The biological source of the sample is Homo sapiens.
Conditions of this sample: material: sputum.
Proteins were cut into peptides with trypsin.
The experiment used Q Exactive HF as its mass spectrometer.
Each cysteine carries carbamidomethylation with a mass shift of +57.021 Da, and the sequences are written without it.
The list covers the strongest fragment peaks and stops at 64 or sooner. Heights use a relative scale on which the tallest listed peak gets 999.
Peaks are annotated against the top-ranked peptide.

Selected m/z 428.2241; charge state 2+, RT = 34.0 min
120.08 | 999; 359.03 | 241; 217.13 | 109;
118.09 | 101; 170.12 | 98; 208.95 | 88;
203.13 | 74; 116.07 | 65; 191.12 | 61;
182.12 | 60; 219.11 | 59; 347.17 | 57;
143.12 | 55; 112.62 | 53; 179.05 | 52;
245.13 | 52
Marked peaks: no ion series assigned
Call: unidentified
Measured neutral mass: 854.434 Da